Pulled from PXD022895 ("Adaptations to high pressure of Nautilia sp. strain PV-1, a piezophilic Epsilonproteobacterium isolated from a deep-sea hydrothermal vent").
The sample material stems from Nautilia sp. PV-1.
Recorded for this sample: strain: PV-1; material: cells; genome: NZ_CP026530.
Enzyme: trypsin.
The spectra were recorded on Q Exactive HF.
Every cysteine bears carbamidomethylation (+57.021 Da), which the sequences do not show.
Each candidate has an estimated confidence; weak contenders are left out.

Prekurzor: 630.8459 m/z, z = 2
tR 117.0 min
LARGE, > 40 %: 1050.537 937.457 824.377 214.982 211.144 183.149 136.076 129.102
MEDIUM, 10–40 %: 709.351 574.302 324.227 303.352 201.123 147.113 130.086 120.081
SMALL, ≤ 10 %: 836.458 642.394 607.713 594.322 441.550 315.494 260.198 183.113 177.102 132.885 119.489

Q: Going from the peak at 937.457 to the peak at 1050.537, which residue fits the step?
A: Difference 113.080, in line with leucine or isoleucine (L/I) (residue mass 113.084).

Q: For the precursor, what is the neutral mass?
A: 1259.677 Da [(m/z − 1.00728) × 2].

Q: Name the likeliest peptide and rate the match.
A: LPIIDDNGYLK
ID confidence: confident

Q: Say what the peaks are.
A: {"147.113": "y1+", "260.198": "y2+", "594.322": "y5+", "709.351": "y6+", "824.377": "y7+", "937.457": "y8+", "1050.537": "y9+", "574.302": "y10++", "211.144": "b2+", "324.227": "b3+", "129.102": "y1-H2O+", "130.086": "y1-NH3+", "183.149": "a2+", "136.076": "imm Y"}

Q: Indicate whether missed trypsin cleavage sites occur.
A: Count: 0.